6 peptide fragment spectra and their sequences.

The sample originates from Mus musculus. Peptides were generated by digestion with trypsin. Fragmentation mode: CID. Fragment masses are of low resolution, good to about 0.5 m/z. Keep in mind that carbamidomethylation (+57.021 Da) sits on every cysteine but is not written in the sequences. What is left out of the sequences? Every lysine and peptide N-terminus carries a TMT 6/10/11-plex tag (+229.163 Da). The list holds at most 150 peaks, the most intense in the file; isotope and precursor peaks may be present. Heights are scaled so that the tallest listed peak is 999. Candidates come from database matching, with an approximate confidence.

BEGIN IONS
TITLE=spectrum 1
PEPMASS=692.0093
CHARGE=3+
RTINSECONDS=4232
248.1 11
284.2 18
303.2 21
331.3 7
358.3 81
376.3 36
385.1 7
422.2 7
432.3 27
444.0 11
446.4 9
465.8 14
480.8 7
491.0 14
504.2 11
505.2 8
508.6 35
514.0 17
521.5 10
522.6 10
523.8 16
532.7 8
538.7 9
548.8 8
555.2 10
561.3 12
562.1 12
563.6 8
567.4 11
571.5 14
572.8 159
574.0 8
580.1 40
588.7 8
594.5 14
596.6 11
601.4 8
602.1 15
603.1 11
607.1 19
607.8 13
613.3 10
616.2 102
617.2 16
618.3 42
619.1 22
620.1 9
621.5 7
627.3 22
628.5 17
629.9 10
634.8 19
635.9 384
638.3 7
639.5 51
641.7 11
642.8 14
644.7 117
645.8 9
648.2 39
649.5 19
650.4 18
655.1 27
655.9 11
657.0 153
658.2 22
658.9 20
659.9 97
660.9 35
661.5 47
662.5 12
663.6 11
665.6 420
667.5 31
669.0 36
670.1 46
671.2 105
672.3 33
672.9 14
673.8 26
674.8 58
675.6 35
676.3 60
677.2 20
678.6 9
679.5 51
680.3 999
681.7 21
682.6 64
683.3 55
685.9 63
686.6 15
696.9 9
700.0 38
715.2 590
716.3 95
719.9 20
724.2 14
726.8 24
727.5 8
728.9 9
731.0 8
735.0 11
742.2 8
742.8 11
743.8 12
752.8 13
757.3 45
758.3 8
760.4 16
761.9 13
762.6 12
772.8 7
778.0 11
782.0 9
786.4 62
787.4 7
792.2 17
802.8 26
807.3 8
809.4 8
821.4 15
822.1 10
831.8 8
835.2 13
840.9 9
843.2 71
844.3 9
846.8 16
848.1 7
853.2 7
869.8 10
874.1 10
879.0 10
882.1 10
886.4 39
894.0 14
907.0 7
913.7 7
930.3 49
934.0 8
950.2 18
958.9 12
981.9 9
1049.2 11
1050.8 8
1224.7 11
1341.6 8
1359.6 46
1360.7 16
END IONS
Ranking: {"TVDIVEEESGAPGEEQR": "near certain, 99%"}
Precursor error: -0.2 ppm; Share of listed intensity explained: 50%
What each peak is: 358.3 = y6++, 572.8 = b8++, 616.2 = b9++, 618.3 = y5+, 619.1 = y5+ M+1, 635.9 = b10-H2O++, 644.7 = b10++, 671.2 = b11-H2O++, 680.3 = b11++, 715.2 = y6+, 716.3 = y6+ M+1, 719.9 = b12-H2O++, 786.4 = y7+, 787.4 = y7+ M+1, 843.2 = y8+, 844.3 = y8+ M+1, 930.3 = y9+, 1359.6 = b11+, 1360.7 = b11+ M+1

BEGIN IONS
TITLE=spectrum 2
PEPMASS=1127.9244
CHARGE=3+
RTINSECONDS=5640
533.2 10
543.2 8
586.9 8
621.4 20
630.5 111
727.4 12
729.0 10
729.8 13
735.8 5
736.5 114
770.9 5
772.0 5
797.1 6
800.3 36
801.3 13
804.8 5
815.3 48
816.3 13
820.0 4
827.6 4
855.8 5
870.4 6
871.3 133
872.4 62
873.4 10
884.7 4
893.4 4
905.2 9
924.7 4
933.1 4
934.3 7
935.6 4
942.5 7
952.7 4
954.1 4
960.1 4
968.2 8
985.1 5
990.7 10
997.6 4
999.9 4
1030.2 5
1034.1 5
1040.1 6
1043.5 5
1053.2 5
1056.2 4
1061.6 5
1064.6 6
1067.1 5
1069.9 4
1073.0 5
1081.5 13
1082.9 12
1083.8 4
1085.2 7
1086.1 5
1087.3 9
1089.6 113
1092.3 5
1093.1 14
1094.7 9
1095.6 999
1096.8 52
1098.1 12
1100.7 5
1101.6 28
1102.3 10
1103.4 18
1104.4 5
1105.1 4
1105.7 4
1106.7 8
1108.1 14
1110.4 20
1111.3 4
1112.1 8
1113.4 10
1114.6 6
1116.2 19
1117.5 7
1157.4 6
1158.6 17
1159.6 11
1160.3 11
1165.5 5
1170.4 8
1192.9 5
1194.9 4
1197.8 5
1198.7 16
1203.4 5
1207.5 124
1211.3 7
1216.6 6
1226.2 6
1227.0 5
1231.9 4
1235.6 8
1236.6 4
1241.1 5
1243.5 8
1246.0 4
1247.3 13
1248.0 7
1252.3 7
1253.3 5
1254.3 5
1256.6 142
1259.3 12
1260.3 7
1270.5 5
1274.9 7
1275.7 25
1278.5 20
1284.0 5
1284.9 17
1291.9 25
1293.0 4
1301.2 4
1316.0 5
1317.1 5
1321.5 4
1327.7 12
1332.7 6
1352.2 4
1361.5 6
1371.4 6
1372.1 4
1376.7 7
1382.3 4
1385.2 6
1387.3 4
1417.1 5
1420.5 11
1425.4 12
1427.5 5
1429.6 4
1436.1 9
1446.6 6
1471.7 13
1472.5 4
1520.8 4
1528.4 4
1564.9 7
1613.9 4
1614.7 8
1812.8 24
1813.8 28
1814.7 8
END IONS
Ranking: {"LSLWAAPPGPPLSGGLS[Phospho]PDSKPGGAPSSSR": "very likely, 85%", "LSLWAAPPGPPLS[Phospho]GGLSPDSKPGGAPSSSR": "long shot, 5%"}
Precursor error: -0.6 ppm; Share of listed intensity explained: 60%
What each peak is (first sequence): 630.5 = y11++, 736.5 = y13++, 800.3 = b5+, 801.3 = b5+ M+1, 815.3 = y9+, 816.3 = y9+ M+1, 871.3 = b6+, 1095.6 = parent-H3PO4+++, 1207.5 = y23++, 1256.6 = y24++, 1278.5 = y26-H3PO4++, 1291.9 = y25++, 1812.8 = b17-H3PO4+, 1813.8 = b17-H3PO4+ M+1

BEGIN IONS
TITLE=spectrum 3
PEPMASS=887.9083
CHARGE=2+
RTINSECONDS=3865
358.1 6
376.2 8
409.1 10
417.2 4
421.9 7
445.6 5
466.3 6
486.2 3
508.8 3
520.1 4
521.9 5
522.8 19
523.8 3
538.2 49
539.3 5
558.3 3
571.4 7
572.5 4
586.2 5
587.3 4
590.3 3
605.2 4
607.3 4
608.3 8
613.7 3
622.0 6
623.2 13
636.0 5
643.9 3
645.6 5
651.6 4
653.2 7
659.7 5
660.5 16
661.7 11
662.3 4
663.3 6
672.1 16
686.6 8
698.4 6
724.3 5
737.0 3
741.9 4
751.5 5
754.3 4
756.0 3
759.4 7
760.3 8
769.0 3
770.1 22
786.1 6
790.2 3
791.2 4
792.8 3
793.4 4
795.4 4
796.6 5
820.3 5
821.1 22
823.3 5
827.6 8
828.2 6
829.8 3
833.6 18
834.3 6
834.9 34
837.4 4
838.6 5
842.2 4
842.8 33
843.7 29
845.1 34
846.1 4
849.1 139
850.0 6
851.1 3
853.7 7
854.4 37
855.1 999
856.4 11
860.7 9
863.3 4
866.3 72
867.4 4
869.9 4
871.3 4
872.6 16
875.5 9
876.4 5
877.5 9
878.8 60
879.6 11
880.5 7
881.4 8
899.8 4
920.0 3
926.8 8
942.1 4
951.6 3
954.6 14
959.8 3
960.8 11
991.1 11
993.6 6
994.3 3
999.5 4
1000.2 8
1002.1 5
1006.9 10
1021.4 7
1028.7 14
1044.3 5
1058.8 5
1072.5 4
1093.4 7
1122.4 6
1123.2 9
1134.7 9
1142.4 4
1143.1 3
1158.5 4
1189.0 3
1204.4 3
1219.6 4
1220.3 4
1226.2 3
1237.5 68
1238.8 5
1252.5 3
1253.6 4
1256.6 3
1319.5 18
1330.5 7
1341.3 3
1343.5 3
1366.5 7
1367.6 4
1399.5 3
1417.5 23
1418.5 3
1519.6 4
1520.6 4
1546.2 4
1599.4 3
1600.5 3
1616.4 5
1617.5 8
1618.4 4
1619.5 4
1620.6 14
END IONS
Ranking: {"QSSCESITDEFSR": "very likely, 90%"}
Precursor error: -1.2 ppm; Share of listed intensity explained: 15%
What each peak is: 538.2 = y4+, 539.3 = y4+ M+1, 821.1 = b5+, 849.1 = y7-H2O+, 850.0 = y7-H2O+ M+1, 878.8 = parent-H2O++, 1237.5 = b9+, 1417.5 = y12+, 1418.5 = y12+ M+1

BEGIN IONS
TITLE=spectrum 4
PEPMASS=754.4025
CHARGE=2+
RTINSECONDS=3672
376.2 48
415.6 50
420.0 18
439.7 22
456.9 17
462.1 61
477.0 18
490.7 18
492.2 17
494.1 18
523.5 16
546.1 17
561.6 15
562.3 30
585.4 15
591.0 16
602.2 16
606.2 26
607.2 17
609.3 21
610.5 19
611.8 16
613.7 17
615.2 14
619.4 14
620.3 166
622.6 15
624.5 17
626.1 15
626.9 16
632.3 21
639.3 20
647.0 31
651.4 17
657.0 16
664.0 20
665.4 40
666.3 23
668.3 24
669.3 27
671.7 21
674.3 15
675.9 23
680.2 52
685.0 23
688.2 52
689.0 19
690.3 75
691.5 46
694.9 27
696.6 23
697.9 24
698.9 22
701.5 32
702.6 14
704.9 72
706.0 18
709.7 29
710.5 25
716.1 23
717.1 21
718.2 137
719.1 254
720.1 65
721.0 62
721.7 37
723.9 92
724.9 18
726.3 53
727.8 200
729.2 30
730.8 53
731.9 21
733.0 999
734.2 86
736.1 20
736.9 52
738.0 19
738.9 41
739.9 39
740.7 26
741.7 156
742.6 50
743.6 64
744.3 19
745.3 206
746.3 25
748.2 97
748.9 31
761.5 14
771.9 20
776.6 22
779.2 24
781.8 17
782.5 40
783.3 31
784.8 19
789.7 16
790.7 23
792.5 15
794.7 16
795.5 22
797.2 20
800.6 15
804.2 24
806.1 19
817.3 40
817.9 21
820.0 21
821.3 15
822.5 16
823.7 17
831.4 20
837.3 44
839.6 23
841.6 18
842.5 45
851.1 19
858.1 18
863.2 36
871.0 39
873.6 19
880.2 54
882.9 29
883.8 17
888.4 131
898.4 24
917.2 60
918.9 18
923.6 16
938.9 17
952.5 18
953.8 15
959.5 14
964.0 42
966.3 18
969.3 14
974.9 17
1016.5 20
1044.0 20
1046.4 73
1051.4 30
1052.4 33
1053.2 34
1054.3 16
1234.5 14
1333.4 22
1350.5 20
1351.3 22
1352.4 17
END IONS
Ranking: {"SSTDALIEMGVR": "very likely, 90%"}
Precursor error: -0.7 ppm; Share of listed intensity explained: 12%
What each peak is: 376.2 = a2+, 462.1 = y4+, 620.3 = b4+, 745.3 = parent-H2O++, 804.2 = b6+, 817.3 = y7+, 888.4 = y8+, 1046.4 = b8+, 1333.4 = b11+

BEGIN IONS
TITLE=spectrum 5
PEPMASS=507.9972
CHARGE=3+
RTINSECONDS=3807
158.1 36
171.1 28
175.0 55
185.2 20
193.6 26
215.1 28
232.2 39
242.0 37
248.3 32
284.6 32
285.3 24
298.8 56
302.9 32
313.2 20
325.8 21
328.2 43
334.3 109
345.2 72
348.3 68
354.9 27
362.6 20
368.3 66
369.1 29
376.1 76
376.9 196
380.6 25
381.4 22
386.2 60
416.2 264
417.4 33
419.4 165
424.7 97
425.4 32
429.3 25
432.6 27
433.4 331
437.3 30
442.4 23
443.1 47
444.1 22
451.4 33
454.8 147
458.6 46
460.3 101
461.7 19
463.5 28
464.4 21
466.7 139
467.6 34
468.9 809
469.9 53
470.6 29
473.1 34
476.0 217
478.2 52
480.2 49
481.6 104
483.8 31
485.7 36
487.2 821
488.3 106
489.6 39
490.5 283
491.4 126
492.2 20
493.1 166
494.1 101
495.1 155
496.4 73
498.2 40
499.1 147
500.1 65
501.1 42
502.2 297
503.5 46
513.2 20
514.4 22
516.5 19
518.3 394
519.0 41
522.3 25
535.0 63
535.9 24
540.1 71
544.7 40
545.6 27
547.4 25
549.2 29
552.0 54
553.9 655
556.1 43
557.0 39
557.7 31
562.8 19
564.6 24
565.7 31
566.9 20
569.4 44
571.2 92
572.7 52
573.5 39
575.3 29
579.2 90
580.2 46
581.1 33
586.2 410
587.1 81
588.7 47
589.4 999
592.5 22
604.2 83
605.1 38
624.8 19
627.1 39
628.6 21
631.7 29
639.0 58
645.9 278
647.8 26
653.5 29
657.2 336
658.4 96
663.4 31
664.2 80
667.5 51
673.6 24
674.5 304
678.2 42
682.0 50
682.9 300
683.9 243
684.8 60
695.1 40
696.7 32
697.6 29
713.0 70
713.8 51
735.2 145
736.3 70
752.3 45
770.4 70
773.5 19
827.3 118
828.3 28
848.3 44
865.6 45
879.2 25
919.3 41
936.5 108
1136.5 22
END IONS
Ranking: {"RPLVGLAVAALGR": "near certain, 99%"}
Precursor error: -1.3 ppm; Share of listed intensity explained: 52%
What each peak is: 175.0 = y1+, 345.2 = y3+, 386.2 = b1+, 416.2 = y4+, 417.4 = y4+ M+1, 424.7 = b6-NH3++ or b6-H2O++, 433.4 = b6++, 468.9 = b7++, 487.2 = y5+, 488.3 = y5+ M+1, 502.2 = parent-H2O+++, 518.3 = b8++, 553.9 = b9++, 579.2 = b3-NH3+, 580.2 = b3-NH3+ M+1, 586.2 = y6+, 587.1 = y6+ M+1, 589.4 = b10++, 645.9 = b11++, 657.2 = y7+, 658.4 = y7+ M+1, 674.5 = b12++, 735.2 = b5-NH3+, 736.3 = b5-NH3+ M+1, 752.3 = b5+, 770.4 = y8+, 827.3 = y9+, 828.3 = y9+ M+1, 865.6 = b6+, 936.5 = b7+

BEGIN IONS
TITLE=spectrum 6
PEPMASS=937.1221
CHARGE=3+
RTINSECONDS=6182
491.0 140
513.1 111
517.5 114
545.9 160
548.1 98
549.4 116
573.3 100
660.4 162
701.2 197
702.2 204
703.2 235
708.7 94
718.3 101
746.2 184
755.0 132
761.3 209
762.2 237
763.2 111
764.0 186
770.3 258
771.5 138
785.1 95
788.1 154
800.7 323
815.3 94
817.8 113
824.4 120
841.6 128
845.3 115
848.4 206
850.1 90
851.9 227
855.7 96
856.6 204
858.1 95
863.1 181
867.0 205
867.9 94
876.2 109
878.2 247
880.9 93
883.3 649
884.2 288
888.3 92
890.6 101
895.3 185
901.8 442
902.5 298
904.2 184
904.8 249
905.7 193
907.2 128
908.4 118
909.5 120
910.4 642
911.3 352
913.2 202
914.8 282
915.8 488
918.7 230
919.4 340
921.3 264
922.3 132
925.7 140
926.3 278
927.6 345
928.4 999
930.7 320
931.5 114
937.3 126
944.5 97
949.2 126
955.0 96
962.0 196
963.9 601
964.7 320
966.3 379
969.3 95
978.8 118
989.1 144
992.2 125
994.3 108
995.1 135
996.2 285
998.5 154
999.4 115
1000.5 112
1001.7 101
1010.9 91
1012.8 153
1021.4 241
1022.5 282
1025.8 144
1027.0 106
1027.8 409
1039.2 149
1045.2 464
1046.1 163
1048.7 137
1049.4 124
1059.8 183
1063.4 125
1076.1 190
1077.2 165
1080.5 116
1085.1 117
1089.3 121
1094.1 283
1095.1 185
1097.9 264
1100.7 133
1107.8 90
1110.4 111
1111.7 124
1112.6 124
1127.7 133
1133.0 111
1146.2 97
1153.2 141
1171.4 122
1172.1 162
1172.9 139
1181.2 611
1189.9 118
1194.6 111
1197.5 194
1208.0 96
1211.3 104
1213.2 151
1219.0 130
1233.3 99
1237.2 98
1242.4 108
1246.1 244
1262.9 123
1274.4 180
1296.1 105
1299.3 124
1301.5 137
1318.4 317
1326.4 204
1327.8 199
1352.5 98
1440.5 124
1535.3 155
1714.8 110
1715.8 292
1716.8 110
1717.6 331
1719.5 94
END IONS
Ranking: {"LWLQIPFFCGHSSECWNVGSR": "near certain, 99%"}
Precursor error: -0.8 ppm; Share of listed intensity explained: 21%
What each peak is: 746.2 = b10++, 770.3 = b4+, 841.6 = y14++, 878.2 = y7+, 883.3 = b5+, 884.2 = b5+ M+1, 901.8 = b13++, 915.8 = y15++, 963.9 = y16++, 966.3 = b14++, 1094.1 = y9+, 1095.1 = y9+ M+1, 1181.2 = y10+, 1246.1 = b18++, 1274.4 = b19++ or b8+, 1318.4 = y11+, 1535.3 = y13+, 1715.8 = b12+, 1716.8 = b12+ M+1